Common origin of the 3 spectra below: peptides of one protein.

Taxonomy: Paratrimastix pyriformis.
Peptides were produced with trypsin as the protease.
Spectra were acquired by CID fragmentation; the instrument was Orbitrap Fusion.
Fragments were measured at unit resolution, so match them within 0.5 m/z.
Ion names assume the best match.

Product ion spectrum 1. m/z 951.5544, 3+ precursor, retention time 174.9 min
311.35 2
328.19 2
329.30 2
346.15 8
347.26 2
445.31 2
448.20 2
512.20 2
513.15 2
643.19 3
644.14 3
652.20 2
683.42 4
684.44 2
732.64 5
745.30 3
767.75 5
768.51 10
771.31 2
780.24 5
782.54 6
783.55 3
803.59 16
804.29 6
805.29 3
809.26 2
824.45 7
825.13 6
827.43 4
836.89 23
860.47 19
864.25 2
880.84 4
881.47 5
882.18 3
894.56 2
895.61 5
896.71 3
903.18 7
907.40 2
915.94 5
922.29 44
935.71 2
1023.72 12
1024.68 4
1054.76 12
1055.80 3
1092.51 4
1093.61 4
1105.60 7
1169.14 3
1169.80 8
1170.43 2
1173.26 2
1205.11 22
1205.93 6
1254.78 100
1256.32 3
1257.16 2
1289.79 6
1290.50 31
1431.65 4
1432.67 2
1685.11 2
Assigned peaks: {"346.15": "y4", "745.30": "y8", "1092.51": "y11", "683.42": "b5", "782.54": "b6", "895.61": "b7", "1023.72": "b8", "824.45": "b14^2", "1054.76": "b18^2", "1205.11": "b21^2", "1289.79": "b23^2", "328.19": "y4-18", "684.44": "b5 13C", "783.55": "b6 13C", "896.71": "b7 13C", "1024.68": "b8 13C", "1093.61": "y11 13C"}
Hits:
1. [TMT6plex]-LVGAIVIQPDDLALIHPLTQAVAQGA	firm, 99%

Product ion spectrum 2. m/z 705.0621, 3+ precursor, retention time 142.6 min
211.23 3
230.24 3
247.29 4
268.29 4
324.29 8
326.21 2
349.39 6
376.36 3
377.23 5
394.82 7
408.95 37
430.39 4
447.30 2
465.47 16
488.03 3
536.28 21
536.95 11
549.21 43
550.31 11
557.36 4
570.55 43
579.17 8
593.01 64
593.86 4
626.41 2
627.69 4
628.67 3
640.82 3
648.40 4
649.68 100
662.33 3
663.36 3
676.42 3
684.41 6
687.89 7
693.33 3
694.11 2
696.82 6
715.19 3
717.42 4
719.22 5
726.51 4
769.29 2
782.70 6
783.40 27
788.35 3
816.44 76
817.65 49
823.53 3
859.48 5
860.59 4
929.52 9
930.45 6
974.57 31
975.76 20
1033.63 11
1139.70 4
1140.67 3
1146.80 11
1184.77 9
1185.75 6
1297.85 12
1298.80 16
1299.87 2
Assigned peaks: {"549.21": "y4", "662.33": "y5", "816.44": "y7", "408.95": "y7^2", "929.52": "y8", "465.47": "y8^2", "1139.70": "y10", "570.55": "y10^2", "557.36": "b3", "717.42": "b4", "788.35": "b5", "859.48": "b6", "974.57": "b7", "536.28": "b8^2", "1184.77": "b9", "593.01": "b9^2", "1297.85": "b10", "649.68": "b10^2", "726.51": "b12^2", "783.40": "b13^2", "550.31": "y4 13C", "930.45": "y8 13C", "975.76": "b7 13C", "1140.67": "y10 13C", "1185.75": "b9 13C"}
Hits:
1. [TMT6plex]-ITLC[Carbamidomethyl]AADPILPGLPYNR	firm, 99%

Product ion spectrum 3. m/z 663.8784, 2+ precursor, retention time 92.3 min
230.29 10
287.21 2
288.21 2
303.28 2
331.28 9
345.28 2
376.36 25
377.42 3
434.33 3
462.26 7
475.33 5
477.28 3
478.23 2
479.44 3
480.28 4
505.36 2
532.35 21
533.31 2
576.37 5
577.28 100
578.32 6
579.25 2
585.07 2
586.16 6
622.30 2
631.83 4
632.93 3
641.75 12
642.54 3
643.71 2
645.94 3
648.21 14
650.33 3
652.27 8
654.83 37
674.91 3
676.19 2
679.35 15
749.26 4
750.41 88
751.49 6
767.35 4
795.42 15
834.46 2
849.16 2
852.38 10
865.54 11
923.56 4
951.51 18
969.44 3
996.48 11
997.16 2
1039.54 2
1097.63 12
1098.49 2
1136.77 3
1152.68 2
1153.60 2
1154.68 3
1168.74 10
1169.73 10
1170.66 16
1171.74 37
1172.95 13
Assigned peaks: {"376.36": "y1", "475.33": "y2", "532.35": "y3", "679.35": "y4", "750.41": "y5", "865.54": "y6", "996.48": "y7", "331.28": "b1", "462.26": "b2", "577.28": "b3", "648.21": "b4", "795.42": "b5", "852.38": "b6", "951.51": "b7", "303.28": "a1", "434.33": "a2", "767.35": "a5", "923.56": "a7", "654.83": "p-18^2", "377.42": "y1 13C", "533.31": "y3 13C", "578.32": "b3 13C", "751.49": "y5 13C"}
Hits:
1. [TMT6plex]-TMDAFGVK[TMT6plex]	firm, 99%

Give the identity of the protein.
Flavo-diiron protein FprA1 (PAPYR_9608, A0ABQ8UF57).

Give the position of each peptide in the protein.
ITLCAADPILPGLPYNR (952-968), TMDAFGVK (1254-1261), LVGAIVIQPDDLALIHPLTQAVAQGA (1300-1325).

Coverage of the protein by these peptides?
covered=51; length=1335 residues; coverage=4%